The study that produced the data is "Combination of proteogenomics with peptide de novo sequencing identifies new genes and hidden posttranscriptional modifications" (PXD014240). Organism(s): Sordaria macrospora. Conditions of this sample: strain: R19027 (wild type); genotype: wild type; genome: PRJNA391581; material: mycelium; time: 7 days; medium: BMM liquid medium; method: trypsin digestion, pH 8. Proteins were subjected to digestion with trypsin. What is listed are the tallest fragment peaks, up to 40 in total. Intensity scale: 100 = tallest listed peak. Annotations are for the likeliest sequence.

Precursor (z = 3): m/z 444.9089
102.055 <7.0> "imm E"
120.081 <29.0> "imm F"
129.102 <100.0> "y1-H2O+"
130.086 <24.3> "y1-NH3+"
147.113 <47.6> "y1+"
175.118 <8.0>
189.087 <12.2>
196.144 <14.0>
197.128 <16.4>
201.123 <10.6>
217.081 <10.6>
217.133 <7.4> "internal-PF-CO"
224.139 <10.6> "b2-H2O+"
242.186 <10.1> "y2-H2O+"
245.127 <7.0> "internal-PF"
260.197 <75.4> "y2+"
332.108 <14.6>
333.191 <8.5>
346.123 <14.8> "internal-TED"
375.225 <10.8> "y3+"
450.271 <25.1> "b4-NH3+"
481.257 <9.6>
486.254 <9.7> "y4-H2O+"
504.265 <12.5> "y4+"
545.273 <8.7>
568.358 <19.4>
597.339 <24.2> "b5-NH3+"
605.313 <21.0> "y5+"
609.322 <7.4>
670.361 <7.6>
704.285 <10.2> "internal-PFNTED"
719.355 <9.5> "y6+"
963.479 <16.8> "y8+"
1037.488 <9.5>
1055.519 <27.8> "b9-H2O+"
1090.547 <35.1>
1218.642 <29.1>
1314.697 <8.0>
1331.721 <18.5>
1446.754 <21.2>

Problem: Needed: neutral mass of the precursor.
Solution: Neutral mass = 3 × (m/z − 1.00728) = 1331.705 Da.

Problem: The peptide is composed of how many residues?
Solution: 11 residues.

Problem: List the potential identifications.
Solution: QLKPFNTEDIK [firm]

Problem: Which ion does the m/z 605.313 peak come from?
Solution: The signal at m/z 605.313 corresponds to y5+, namely the last 5 residues (TEDIK), charge 1+.

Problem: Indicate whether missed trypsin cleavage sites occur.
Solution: None were missed.